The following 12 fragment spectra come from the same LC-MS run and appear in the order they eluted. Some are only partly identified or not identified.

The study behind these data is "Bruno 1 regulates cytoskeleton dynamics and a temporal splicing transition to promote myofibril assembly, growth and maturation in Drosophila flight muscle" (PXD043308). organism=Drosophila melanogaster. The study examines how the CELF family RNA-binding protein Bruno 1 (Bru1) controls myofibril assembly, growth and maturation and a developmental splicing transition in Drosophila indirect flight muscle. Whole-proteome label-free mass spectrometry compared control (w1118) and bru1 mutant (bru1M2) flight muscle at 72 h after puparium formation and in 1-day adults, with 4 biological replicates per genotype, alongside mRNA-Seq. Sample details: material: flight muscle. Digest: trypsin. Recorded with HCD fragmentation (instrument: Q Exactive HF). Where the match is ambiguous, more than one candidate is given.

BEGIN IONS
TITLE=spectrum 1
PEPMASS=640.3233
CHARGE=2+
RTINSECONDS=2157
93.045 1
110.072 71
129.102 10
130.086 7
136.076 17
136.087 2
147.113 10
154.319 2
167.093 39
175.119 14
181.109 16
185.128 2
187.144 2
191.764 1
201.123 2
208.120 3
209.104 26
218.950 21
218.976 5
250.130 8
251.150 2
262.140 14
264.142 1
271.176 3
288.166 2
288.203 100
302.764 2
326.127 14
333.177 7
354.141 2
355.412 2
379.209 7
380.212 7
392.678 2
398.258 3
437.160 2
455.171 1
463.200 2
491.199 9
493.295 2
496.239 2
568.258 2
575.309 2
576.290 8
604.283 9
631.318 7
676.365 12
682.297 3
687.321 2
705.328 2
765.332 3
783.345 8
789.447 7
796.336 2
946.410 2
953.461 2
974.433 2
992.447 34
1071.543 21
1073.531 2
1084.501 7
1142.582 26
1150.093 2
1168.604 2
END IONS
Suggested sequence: HAN[Ammonia-loss]GQITTADLR (moderate, 65%); alternatively HANGQ[Ammonia-loss]ITTADLR (very low, 5%); alternatively another sequence or form (very low, 30%)
Localization is not certain.
Annotated peaks (first sequence): y2 = 288.203, imm. H = 110.072, b10 = 992.447, b2 = 209.104, y11 = 1142.582, y10 = 1071.543, a2 = 181.109, y1 = 175.119, y6 = 676.365, b5 = 491.199, b6 = 604.283, a6 = 576.290, p-H2O++ = 631.318, y7 = 789.447, y2-NH3 = 271.176, y5 = 575.309, b7-H2O = 687.321, internal AN[Ammonia-loss]GQ = 354.141, b7 = 705.328, b10-H2O = 974.433

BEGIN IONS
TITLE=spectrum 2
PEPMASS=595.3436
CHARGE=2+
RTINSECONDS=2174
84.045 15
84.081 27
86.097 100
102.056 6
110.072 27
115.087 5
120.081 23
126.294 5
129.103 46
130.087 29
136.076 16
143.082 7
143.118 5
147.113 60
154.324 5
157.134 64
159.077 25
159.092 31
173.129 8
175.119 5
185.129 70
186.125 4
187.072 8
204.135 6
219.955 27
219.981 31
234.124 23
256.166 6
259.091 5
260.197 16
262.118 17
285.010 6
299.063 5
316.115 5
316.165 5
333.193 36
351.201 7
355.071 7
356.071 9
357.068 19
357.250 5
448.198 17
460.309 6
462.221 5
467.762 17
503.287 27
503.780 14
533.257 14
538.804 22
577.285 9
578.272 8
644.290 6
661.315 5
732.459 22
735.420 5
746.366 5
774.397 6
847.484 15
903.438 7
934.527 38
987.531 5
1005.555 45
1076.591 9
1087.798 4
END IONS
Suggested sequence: LAASDSK[Carbamidomethyl]SLLK (moderate, 75%); alternatively another sequence or form (very low, 25%)
Annotated peaks: imm. L/I = 86.097, b2 = 185.129, a2 = 157.134, y1 = 147.113, y1-H2O = 129.103, y9 = 1005.555, y8 = 934.527, y1-NH3 = 130.087, imm. K-NH3 = 84.081, y9++ = 503.287, internal AS = 159.077, y6 = 732.459, y10++ = 538.804, y8++ = 467.762, y2 = 260.197, y7 = 847.484, y10 = 1076.591, internal AA = 143.082, y4 = 460.309, b3 = 256.166, y9-H2O = 987.531, internal AA-CO = 115.087

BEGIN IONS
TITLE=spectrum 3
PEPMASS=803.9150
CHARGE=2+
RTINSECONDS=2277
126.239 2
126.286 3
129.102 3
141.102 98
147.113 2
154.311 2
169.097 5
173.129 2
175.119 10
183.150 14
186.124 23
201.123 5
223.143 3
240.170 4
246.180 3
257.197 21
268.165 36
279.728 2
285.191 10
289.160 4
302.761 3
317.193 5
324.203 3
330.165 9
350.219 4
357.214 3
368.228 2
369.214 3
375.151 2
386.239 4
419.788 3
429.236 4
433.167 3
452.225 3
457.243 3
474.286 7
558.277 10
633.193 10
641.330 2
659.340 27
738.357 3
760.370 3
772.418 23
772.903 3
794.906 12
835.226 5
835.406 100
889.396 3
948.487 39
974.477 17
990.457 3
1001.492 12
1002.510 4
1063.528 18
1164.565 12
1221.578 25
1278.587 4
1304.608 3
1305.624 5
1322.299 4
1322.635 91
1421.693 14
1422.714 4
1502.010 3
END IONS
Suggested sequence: K[Carbamidomethyl]VTGTDIPSAQYGGR (moderate, 75%); alternatively [Carbamidomethyl]-KVTGTDIPSAQYGGR (very low, 15%)
Localization is not certain.
Organism: Drosophila melanogaster
Annotated peaks (first sequence): y8 = 835.406, y13 = 1322.635, y9 = 948.487, b2-NH3 = 268.165, b6 = 659.340, y12 = 1221.578, b7 = 772.418, a2 = 257.197, y10 = 1063.528, y14 = 1421.693, y11 = 1164.565, p-H2O++ = 794.906, y1 = 175.119, b2 = 285.191, internal TDI = 330.165, internal VT = 201.123, y13-NH3 = 1305.624, b3 = 386.239, y3 = 289.160, y13-H2O = 1304.608, y4 = 452.225, b3-NH3 = 369.214, y7 = 738.357, b6-H2O = 641.330, internal TGTD = 375.151, internal VT-CO = 173.129, b3-H2O = 368.228

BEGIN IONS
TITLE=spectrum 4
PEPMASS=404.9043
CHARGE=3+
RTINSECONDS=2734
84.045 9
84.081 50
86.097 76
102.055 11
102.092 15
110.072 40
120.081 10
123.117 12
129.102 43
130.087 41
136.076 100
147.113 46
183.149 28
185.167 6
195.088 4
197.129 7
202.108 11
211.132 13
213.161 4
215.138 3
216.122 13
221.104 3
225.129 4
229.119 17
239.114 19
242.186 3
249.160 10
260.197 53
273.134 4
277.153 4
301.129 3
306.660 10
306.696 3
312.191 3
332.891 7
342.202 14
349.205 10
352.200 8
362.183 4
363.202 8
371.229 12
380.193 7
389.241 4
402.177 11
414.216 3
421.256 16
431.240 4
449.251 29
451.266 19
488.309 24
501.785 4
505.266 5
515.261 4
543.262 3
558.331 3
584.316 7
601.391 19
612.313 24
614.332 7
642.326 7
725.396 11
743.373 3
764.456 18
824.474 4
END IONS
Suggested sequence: PITHYIVEIK (very high, 99%)
Calculated monoisotopic mass: 1211.6914 Da; Precursor error: -0.3 ppm; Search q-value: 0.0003
Annotated peaks: imm. Y = 136.076, imm. L/I = 86.097, y2 = 260.197, imm. K-NH3 = 84.081, y1 = 147.113, y1-H2O = 129.102, y1-NH3 = 130.087, imm. H = 110.072, b4 = 449.251, a2 = 183.149, y4 = 488.309, b5 = 612.313, y7++ = 451.266, internal TH = 239.114, y5 = 601.391, y6 = 764.456, internal VE = 229.119, a4 = 421.256, internal IVE = 342.202, b4-H2O++ = 216.122, y3-H2O = 371.229, b6 = 725.396, imm. E = 102.055, internal THY = 402.177, internal YI-CO = 249.160, b5++ = 306.660, imm. E-H2O = 84.045, b6++ = 363.202, internal ITH = 352.200, internal IT-H2O = 197.129, a5 = 584.316, internal IV-CO = 185.167, internal YIVE = 505.266, internal HY-CO = 273.134, internal IV = 213.161, b4-H2O = 431.240, b7 = 824.474, internal YI = 277.153, y8++ = 501.785, internal ITHY = 515.261, y3 = 389.241, b4++ = 225.129, internal HY = 301.129, b3 = 312.191, y2-H2O = 242.186, internal IT = 215.138, y9++ = 558.331, internal HYI = 414.216, internal TH-H2O = 221.104

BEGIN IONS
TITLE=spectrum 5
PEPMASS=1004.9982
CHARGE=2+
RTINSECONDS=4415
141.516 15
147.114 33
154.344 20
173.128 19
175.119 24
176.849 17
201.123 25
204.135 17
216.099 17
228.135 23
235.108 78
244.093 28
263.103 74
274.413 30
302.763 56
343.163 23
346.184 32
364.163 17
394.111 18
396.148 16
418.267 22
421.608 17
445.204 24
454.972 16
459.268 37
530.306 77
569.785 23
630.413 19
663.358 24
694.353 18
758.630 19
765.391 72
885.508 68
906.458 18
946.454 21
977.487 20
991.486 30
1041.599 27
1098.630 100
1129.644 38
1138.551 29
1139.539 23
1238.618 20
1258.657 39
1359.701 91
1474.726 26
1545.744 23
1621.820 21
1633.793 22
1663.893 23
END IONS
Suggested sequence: DFLSADTC[Carbamidomethyl]GGVELLALNGR picked at isotope +1 (very high, 99%)
Calculated monoisotopic mass: 2006.9731 Da; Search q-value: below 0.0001; Organism: Drosophila melanogaster
Annotated peaks: y11 = 1098.630, y13 = 1359.701, a2 = 235.108, y5 = 530.306, b2 = 263.103, y8 = 885.508, y12 = 1258.657, y4 = 459.268, y3 = 346.184, y10 = 1041.599, y14 = 1474.726, internal LS = 201.123, b4-H2O = 445.204, y1 = 175.119, internal GGVE = 343.163, internal LN = 228.135, internal LS-CO = 173.128

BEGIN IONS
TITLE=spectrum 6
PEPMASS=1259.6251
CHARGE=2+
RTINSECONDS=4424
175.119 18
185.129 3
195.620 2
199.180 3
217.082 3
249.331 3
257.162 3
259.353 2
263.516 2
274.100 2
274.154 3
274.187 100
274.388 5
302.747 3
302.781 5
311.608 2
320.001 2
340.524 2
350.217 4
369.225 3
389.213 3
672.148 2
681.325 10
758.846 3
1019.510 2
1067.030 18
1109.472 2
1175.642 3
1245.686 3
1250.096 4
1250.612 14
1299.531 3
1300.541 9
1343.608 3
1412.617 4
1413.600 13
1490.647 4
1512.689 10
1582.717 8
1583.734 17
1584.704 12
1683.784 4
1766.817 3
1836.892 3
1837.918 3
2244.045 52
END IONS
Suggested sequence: ALAEPLRYLFAYGNQEYEDVR picked at isotope +1 (very high, 99%)
Calculated monoisotopic mass: 2516.2336 Da; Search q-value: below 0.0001; Organism: Drosophila melanogaster
Annotated peaks: y2 = 274.187, b19 = 2244.045, y17++ = 1067.030, y1 = 175.119, p-NH3++ = 1250.612, y5 = 681.325, p-H2O++ = 1250.096, y12 = 1490.647, b11 = 1245.686, y2-NH3 = 257.162, y3 = 389.213, y11 = 1343.608, y14 = 1766.817, b2 = 185.129, b16 = 1836.892, y9 = 1109.472

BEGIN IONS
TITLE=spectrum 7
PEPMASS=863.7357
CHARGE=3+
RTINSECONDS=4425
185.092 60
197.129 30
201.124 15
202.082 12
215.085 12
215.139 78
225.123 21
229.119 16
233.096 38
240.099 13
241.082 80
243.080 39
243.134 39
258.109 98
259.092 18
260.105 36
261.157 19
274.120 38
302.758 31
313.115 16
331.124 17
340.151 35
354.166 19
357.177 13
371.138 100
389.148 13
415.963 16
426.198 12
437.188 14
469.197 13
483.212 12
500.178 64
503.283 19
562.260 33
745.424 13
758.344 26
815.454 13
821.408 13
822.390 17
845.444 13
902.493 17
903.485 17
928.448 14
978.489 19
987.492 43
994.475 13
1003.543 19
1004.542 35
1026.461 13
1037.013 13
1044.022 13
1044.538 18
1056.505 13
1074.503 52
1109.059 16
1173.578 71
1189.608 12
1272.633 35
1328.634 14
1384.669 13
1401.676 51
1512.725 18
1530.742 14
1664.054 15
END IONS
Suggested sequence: EMQEVESNLQEVVFDHLHATAY (high, 85%); alternatively another sequence or form (very low, 15%)
Calculated monoisotopic mass: 2588.1853 Da; Precursor error: -0.0 ppm; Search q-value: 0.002; Organism: Drosophila melanogaster
Annotated peaks: b3-H2O = 371.138, b4-H2O = 500.178, y9 = 1074.503, y12 = 1401.676, b2-H2O = 243.080, a2 = 233.096, y11 = 1272.633, y5 = 562.260, y3 = 354.166, internal ESN = 331.124, internal ESN-H2O = 313.115, internal QEV = 357.177, b3 = 389.148

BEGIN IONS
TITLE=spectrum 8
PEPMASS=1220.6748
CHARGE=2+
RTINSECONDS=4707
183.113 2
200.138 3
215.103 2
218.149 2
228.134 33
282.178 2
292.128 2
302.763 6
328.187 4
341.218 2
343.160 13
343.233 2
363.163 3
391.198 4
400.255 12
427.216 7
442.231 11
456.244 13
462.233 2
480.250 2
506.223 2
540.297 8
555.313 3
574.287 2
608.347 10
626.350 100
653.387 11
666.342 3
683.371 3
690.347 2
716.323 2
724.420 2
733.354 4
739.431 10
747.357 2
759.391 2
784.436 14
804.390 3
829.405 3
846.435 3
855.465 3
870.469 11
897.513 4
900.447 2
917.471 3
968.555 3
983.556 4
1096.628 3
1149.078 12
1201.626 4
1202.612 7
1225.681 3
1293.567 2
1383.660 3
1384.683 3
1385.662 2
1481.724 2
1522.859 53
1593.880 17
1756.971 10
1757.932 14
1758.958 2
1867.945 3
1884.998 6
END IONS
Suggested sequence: INLDVQYAPTVEILMIPEGPVK picked at isotope +1 (very high, 99%)
Calculated monoisotopic mass: 2438.3131 Da; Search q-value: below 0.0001
Annotated peaks: y6 = 626.350, y14 = 1522.859, b2 = 228.134, y15 = 1593.880, b4 = 456.244, internal NLD = 343.160, y4 = 400.255, internal NLDV = 442.231, internal PTVEIL = 653.387, y8 = 870.469, y7 = 739.431, internal PTVE = 427.216, y17 = 1884.998, internal LDV = 328.187, y9 = 983.556, internal VQY = 391.198, b5 = 555.313, b7 = 846.435, b6 = 683.371, b8 = 917.471, y11 = 1225.681, a2 = 200.138, b7-NH3 = 829.405, b6-NH3 = 666.342, internal QYA = 363.163, internal VQYA = 462.233, b8-NH3 = 900.447, b3 = 341.218, internal DVQY = 506.223, internal QY = 292.128, internal DV = 215.103, y3 = 343.233

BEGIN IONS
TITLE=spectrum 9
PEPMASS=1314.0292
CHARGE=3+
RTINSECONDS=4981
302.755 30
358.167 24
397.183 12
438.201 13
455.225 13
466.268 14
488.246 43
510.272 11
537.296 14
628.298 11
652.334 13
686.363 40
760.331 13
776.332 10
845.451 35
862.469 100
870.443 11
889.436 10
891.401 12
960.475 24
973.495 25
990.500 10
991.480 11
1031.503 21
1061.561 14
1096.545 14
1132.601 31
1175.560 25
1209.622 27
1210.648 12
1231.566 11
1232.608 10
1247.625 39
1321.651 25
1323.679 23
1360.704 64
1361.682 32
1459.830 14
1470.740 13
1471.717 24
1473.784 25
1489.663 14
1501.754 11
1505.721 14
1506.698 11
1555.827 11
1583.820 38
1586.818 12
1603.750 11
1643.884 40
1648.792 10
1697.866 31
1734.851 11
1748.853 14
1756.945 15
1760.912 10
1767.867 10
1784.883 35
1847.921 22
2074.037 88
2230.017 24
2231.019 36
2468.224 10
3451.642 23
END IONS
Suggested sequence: DGMLLRPSPEINFINSPNGQIGLIIDAAQPLDAGVYK picked at isotope +3 (high, 90%); alternatively DGMLLRPSPEINFINSPN[Deamidated]GQIGLIIDAAQPLDAGVYK picked at isotope +2 (very low, 5%)
The extra dalton could be deamidation or an isotope peak.
Calculated monoisotopic mass: 3936.0455 Da; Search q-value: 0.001; Organism: Drosophila melanogaster
Annotated peaks (first sequence): y8 = 862.469, y13 = 1360.704, y16 = 1643.884, b6 = 686.363, y12 = 1247.625, b14 = 1583.820, y8-NH3 = 845.451, b16 = 1784.883, b15 = 1697.866, y11 = 1132.601, b11 = 1209.622, y9-NH3 = 973.495, y14 = 1473.784, b12 = 1323.679, y10 = 1061.561, y4 = 466.268, b10 = 1096.545, y5 = 537.296, y6 = 652.334, b13 = 1470.740, b30++ = 1586.818, internal PNGQ = 397.183, a14 = 1555.827, b8 = 870.443, y33++ = 1760.912, b16-NH3 = 1767.867

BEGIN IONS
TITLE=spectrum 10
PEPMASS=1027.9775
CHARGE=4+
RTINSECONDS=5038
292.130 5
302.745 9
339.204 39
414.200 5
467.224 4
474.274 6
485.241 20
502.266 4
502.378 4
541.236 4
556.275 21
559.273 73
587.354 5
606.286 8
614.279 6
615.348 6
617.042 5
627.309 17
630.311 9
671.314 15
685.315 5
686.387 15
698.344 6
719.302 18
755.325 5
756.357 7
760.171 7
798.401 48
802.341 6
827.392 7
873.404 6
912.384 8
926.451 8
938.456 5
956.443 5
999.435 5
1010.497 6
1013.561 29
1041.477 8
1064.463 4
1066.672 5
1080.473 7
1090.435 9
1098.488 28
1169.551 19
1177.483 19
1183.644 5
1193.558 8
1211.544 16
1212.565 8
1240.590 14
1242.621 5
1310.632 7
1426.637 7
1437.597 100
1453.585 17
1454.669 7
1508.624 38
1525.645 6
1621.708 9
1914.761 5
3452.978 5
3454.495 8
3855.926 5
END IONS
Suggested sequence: LTDSGAM[Oxidation]GYSVIVSATASDAAPLQYLAPYSGC[Carbamidomethyl]AMGEYFR picked at isotope +2 (high, 85%); alternatively another sequence or form (very low, 15%)
Calculated monoisotopic mass: 4105.8748 Da; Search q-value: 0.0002; Organism: Drosophila melanogaster
Annotated peaks: y12 = 1437.597, internal PLQ = 339.204, y13 = 1508.624, b11 = 1098.488, y3 = 485.241, y10 = 1177.483, y12++ = 719.302, b12 = 1211.544, y5 = 671.314, internal PLQYLA = 686.387, y9 = 1090.435, y14 = 1621.708, b9 = 912.384, b12-H2O = 1193.558, b13 = 1310.632, b11-H2O = 1080.473, y6 = 802.341, y7 = 873.404, internal PLQYL = 615.348, b8-CH4SO = 685.315, internal PLQY = 502.266

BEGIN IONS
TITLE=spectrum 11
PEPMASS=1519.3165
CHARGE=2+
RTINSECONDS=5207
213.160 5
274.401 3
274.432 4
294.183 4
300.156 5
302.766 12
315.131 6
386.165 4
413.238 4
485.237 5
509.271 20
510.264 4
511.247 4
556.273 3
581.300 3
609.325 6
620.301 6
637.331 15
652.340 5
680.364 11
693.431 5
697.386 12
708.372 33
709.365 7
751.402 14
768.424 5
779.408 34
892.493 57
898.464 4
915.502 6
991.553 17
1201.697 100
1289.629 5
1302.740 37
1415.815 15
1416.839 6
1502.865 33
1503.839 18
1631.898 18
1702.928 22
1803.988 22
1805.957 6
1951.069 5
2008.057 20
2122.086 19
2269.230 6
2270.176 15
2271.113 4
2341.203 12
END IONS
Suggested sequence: VLVAENAAFN[Deamidated]GFTAESLTPLVLAAQSQFK (high, 85%); alternatively another sequence or form (very low, 15%)
Calculated monoisotopic mass: 3036.5808 Da; Precursor error: +12.4 ppm; Organism: Drosophila melanogaster
Annotated peaks: y11 = 1201.697, y8 = 892.493, y12 = 1302.740, y7 = 779.408, y14 = 1502.865, y6 = 708.372, y16 = 1702.928, y17 = 1803.988, y4 = 509.271, y19 = 2008.057, y15 = 1631.898, y9 = 991.553, y5 = 637.331, y13 = 1415.815, y21 = 2270.176, b8-NH3 = 751.402, y22 = 2341.203, b7 = 697.386, b7-NH3 = 680.364, b6-NH3 = 609.325, y5-NH3 = 620.301, b9 = 915.502, internal AEN = 315.131, internal VAE = 300.156, b8 = 768.424, b2 = 213.160, y18 = 1951.069, b9-NH3 = 898.464, internal LVAE = 413.238, internal AENA = 386.165, y2 = 294.183

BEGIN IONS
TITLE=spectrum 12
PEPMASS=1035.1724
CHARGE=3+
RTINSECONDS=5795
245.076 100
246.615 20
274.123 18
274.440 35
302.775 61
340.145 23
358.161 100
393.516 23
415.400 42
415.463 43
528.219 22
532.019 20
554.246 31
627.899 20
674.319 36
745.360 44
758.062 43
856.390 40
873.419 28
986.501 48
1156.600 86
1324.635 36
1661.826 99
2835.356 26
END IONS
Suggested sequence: EDLVDM[Oxidation]FIVHTMEEIQGLIQAHDQFK picked at isotope +1 (low, 45%); alternatively EDLVDMFIVHTM[Oxidation]EEIQGLIQAHDQFK picked at isotope +1 (low, 45%)
Localization is not certain.
Organism: Drosophila melanogaster
Annotated peaks (first sequence): b2 = 245.076, b3 = 358.161, y10 = 1156.600, y8 = 986.501, y6 = 745.360, y7-NH3 = 856.390, y5 = 674.319, b5-H2O = 554.246, y7 = 873.419, b3-H2O = 340.145, internal HDQF = 528.219